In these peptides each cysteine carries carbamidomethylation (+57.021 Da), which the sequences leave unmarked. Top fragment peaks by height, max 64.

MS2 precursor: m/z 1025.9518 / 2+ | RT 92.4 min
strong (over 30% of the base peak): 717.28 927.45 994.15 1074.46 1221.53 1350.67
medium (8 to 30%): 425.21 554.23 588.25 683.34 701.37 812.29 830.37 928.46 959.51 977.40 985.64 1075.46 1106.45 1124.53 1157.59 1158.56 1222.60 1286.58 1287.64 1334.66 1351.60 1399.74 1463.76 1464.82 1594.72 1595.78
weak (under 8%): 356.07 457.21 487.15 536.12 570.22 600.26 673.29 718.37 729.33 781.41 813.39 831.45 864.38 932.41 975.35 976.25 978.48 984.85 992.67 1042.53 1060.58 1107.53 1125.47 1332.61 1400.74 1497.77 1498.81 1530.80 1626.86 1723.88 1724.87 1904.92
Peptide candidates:
1. TPEEMLEFM[+15.9949]PIYEYDK: very strong
Intensity explained: 77%; Protein: Lipase-esterase (lip3, Q601F4); Measured neutral mass: 2049.889 Da
Peaks accounted for:
y(3)	425.21
y(4)	554.23
y(5)	717.28
y(7)	927.45
y(8)	1074.46
y(9)	1221.53
y(10)	1350.67
y(11)	1463.76
y(12)	1594.72
y(13)	1723.88
y(15) 2+	975.35
b(4)	457.21
b(5)	588.25
b(6)	701.37
b(8)	977.40
b(9)	1124.53
b(11)	1334.66
b(12)	1497.77
b(13)	1626.86
b(15)	1904.92
y(10)-H2O	1332.61
b(5)-H2O	570.22
b(6)-H2O	683.34
b(8)-H2O	959.51
b(9)-H2O	1106.45
a(6)	673.29
b(7)-H2O or y(6)-H2O	812.29
b(7) or y(6)	830.37
y(5) iso1	718.37
y(7) iso1	928.46
b(8) iso1	978.48
y(8) iso1	1075.46
b(9)-H2O iso1	1107.53
b(9) iso1	1125.47
y(9) iso1	1222.60
y(10) iso1	1351.60
y(11) iso1	1464.82
b(12) iso1	1498.81
y(12) iso1	1595.78
y(13) iso1	1724.87

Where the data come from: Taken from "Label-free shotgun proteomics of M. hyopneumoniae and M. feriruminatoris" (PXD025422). Species listed for the study: Mesomycoplasma hyopneumoniae 232 and Mycoplasma feriruminatoris. The sample: strain: 232; material: cells; medium: Hayflick medium without glucose with 0.5% sodium pyruvate; time: 48 h growth. The digestion used trypsin. Setup: LTQ Orbitrap Velos, CID. Fragment m/z values are accurate only to about 0.5.